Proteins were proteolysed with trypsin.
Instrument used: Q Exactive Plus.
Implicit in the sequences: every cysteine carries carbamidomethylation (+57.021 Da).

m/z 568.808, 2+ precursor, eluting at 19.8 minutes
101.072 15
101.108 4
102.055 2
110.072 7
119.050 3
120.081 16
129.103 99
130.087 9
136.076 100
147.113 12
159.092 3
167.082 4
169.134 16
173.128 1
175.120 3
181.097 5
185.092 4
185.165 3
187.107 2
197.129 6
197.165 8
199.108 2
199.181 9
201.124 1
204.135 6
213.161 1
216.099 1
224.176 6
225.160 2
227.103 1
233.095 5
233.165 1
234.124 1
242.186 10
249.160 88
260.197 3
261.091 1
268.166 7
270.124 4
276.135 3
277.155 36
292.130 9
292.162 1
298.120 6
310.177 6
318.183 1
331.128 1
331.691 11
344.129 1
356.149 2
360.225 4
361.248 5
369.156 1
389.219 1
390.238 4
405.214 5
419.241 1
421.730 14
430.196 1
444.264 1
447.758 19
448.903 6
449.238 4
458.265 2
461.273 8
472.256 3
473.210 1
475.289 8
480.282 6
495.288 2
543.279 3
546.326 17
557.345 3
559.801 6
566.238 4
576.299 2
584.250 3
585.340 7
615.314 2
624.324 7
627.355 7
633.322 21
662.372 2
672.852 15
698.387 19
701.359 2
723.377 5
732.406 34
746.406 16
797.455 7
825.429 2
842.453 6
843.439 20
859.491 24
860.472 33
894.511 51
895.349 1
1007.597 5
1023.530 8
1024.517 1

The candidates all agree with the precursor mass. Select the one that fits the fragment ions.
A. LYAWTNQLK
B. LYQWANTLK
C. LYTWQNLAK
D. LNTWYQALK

Answer: B
The b and y ion matches total 5 for A, 10 for B, 4 for C and 3 for D.

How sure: confident, 99%
Ion assignments:
mz,ion
136.076,Imm-Y
129.103,y1-H2O
249.160,a2
277.155,b2
732.406,y6
860.472,y7
843.439,y7-NH3
546.326,y5
101.072,Imm-Q
421.730,y7-H2O++
147.113,y1
292.130,int(YQ)
130.087,y1-NH3
1023.530,y8
475.289,y4
842.453,y7-H2O
559.801,precursor-H2O++
405.214,b3
361.248,y3
101.108,Imm-K
159.092,Imm-W
260.197,y2
458.265,y4-NH3
216.099,int(NT)
Likely interfering peptide: KLPVAFGLYK/2 at m/z 568.35, with b2 242.186, y2 310.177, y4 480.282, y5 627.355, y6 698.387, y7 797.455, y8 894.511, y9 1007.597